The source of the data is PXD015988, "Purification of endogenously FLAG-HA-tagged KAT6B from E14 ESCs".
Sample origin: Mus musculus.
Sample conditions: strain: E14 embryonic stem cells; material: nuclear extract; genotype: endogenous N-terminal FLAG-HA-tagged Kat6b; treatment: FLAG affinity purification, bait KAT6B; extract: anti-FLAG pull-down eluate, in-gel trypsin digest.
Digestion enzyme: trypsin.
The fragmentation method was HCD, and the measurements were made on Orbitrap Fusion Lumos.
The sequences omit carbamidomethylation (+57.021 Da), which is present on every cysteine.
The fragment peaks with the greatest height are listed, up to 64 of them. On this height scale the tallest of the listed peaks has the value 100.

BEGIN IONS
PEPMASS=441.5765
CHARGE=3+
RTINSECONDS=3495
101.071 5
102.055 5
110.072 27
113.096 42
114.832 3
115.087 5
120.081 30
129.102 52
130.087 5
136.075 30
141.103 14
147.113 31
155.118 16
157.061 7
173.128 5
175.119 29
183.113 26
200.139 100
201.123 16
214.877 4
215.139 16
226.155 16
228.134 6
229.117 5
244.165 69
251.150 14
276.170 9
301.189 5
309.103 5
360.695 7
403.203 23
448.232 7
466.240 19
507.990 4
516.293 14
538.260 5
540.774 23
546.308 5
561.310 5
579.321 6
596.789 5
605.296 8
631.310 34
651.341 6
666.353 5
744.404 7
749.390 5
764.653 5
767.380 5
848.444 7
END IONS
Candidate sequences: {"LHNTIIDINNR": "firm, 99%"}
Chemical formula: C56H95N19O18
Mass error: -1.9 ppm
Intensity explained: 23%
Cleavages seen: 7 of 10
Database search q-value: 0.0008
From protein: Structural maintenance of chromosomes protein 4 (Smc4, Q8CG47)
Taxon: Mus musculus
Fragment assignments:
ion	m/z
y(5)	631.310
y(1)	175.119
imm H	110.072
y(3)	403.203
b(4)	466.240
y(4)	516.293
b(2)	251.150
y(6)	744.404
b(4)-H2O	448.232
b(5)	579.321
b(5)-H2O	561.310